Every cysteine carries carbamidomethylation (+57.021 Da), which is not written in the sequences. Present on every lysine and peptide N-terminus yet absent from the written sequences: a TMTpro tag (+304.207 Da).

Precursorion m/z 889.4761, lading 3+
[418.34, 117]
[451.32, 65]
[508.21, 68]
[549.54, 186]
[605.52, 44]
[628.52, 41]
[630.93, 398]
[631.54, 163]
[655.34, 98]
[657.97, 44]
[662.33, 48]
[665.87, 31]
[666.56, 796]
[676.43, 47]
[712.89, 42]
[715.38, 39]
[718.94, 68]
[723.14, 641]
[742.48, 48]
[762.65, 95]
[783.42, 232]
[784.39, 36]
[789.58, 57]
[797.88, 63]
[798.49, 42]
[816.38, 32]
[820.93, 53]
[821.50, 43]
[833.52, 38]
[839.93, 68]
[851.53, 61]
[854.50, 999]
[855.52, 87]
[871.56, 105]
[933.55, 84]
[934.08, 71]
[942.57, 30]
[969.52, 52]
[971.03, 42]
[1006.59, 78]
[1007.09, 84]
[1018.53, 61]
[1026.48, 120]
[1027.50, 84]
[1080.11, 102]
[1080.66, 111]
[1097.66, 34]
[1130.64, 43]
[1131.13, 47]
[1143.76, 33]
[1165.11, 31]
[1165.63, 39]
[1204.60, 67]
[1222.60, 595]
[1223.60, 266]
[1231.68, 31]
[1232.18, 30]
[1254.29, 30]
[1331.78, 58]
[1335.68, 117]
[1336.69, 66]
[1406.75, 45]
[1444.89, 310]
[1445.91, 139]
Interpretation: LPLGGLNQYALPVGSVGAFTSDW (almost certain)
Formula: C118[13C]7H189N27[15N]2O35
Precursor error: -0.4 ppm
Backbone bonds with an ion: 13 of 22
From protein: Phosphodiester glycosidase domain-containing protein (KY5_0768, A0A291Q2S0)
Position in protein: 198-220
Organism: Streptomyces formicae
Neutral mass: 2665.406 Da
Termini: one end was not made by the enzyme
Explained peaks:
418.34	b1
508.21	y4
549.54	b8^2
628.52	b3
630.93	b9^2
655.34	y5
666.56	b10^2
723.14	b11^2
742.48	b5
762.65	b12-H2O^2
783.42	y7
784.39	y7+i
933.55	b16-H2O^2
942.57	b16^2
1006.59	b18^2
1026.48	y10
1027.50	y10+i
1080.11	b19^2
1097.66	b8
1130.64	b20^2
1204.60	y12-H2O
1222.60	y12
1223.60	y12+i
1231.68	b22^2
1331.78	b10
1335.68	y13
1336.69	y13+i
1406.75	y14
1444.89	b11
1445.91	b11+i

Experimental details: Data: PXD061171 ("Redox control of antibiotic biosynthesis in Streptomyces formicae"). Sampled organism(s): Streptomyces formicae. Conditions of this sample: material: whole-cell biomass; medium: SFM agar; time: 5 days growth. Cleaved with trypsin. Setup: Orbitrap Eclipse, CID. Fragment m/z values are accurate only to about 0.5.